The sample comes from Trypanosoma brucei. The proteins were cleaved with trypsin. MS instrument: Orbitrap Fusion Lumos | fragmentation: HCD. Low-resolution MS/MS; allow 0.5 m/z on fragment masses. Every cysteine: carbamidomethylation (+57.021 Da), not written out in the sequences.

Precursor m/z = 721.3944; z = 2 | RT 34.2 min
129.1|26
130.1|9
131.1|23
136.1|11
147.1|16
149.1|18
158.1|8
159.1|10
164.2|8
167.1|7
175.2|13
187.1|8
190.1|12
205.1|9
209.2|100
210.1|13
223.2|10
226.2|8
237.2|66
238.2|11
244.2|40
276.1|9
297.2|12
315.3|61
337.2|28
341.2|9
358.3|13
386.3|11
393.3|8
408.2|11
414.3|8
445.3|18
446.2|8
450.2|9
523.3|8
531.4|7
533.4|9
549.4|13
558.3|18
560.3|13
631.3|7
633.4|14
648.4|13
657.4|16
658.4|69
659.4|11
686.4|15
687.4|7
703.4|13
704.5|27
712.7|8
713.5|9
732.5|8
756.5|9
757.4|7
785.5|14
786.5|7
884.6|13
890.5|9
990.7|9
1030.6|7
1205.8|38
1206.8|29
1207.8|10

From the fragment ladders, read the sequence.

Since the precursor at m/z 721.3944 has charge 2+, its neutral mass is 1440.774 Da.

The y ladder begins at 19.018 (water plus a proton) and is read from the C-terminus:
y1 147.1: +128.1 = K/Q
y2 244.2: +97.1 = P
y3 358.3: +114.1 = N
y4 445.3: +87.0 = S
y5 558.3: +113.0 = L/I
y6 657.4: +99.1 = V
y7 756.5: +99.1 = V
y9 990.7: +234.2 = tentatively A + Y, or F + S, or H + P, or M(+15.99) + S, order unknown
y11 1205.8: +215.1 = tentatively K/Q + S, or N + T, order unknown
From the final y ion to the whole peptide (MH+): 236.0 = tentatively H + V, order unknown

b series from the N-terminal end, starting value H+ (1.007):
b2 237.2: +236.2 = tentatively H + V, order unknown
b? 523.3: +286.1 = a gap, not read here
b? 686.4: +163.1 = Y
b? 785.5: +99.1 = V
b? 884.6: +99.1 = V

The complement of y 990.7 lies 71.2 from b 523.3: A

The steps fix {236.2}{215.1}AYVVLSNP(K/Q), where a mass stands for residues that they leave open. I and L are not distinguished.

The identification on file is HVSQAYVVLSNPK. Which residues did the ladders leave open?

236.2: HV, 236.127 by calculation
215.1: SQ, 215.091 by calculation
Whole peptide: calculated 1440.773 Da, measured 1440.774.

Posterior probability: 0.99
Ions assigned: {"129.1": "y(1)-H2O", "136.1": "Imm-Y", "147.1": "y(1)", "209.2": "a(2)", "226.2": "y(2)-H2O", "237.2": "b(2)", "244.2": "y(2)", "341.2": "y(3)-NH3", "358.3": "y(3)", "393.3": "b(7)^2", "445.3": "y(4)", "523.3": "b(5)", "558.3": "y(5)", "648.4": "b(12)^2", "657.4": "y(6)", "686.4": "b(6)", "687.4": "b(6) isotope", "712.7": "precursor-H2O^2", "756.5": "y(7)", "785.5": "b(7)", "786.5": "b(7) isotope", "884.6": "b(8)", "990.7": "y(9)", "1205.8": "y(11)", "1206.8": "y(11) isotope"}